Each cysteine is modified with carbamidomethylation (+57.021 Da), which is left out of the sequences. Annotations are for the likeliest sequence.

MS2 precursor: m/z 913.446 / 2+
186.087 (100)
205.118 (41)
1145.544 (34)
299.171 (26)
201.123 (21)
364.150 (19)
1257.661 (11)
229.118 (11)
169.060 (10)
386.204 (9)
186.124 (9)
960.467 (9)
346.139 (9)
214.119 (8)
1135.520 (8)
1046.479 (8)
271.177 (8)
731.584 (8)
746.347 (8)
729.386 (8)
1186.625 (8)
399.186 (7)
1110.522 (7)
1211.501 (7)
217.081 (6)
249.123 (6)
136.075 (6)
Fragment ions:
* 205.118 = y2+
* 186.087 = b2+
* 299.171 = b3+
* 386.204 = b4+
* 729.386 = b6+
* 1046.479 = b9+
* 1145.544 = b10+
* 169.060 = b2-NH3+
* 271.177 = a3+
* 201.123 = int IS
* 217.081 = int TD
* 229.118 = int DL
* 249.123 = int FT
* 346.139 = int FTD-H2O
* 364.150 = int FTD
Best hit: ANISTK[GG]DSDVFTDLSV (90%)
Protein match: Activating signal cointegrator 1 complex subunit 3 (Ascc3, E9PZJ8)
Protein's organism: Mus musculus
Neutral mass: 1824.877 Da
Order not shown by the fragments: A1-N2, T5-K6, D7-D9, F11-L14, S15-V16

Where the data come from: organism=Mus musculus. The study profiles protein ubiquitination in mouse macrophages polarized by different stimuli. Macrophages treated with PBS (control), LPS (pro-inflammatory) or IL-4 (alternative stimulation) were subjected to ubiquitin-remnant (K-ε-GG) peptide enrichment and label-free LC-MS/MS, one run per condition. Sample conditions: material: macrophages; treatment: vehicle (PBS); extract: K-ε-GG ubiquitin remnant peptide enrichment. The sample was digested using trypsin. Instrument = Q Exactive; fragmentation = HCD.